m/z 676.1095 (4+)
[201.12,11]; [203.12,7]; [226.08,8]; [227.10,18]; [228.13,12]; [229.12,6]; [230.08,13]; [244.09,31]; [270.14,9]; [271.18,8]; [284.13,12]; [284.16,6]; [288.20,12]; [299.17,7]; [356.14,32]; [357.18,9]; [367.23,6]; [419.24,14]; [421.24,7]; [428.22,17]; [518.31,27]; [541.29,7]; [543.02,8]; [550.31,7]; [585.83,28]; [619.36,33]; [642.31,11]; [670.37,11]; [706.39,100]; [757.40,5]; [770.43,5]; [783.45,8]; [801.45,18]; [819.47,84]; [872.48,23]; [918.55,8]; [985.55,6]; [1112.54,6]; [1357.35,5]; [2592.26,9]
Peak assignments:
* 288.20 = y_2 +LR
* 419.24 = y_3 +M
* 518.31 = y_4 +V
* 619.36 = y_5 +T
* 706.39 = y_6 +S
* 819.47 = y_7 +I
* 918.55 = y_8 +V
* 428.22 = b_4
* 541.29 = b_5 +I
* 271.18 = y_2-NH3
* 201.12 = IS internal
* 227.10 = PE internal
* 229.12 = DI internal
* 244.09 = QD internal
* 356.14 = PEE internal
* 357.18 = LQD internal
Sequence: ALQDILEEVKGTPEEMVISTVMLR (confidence 90%)
Bond coverage: 9 of 23
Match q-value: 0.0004
Source protein: Ribonuclease R (rnr, A0A0B6ANJ0)
Location: 510-533
Protein's organism: Priestia megaterium
Measured neutral mass: 2700.409 Da
Stretches of unproven order: A1-D4, L6-M16, L23-R24

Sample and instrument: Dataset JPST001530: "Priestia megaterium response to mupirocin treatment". The specimen is from Priestia megaterium NBRC 15308 = ATCC 14581. Digestion: trypsin. Mass spectrometer: Q Exactive.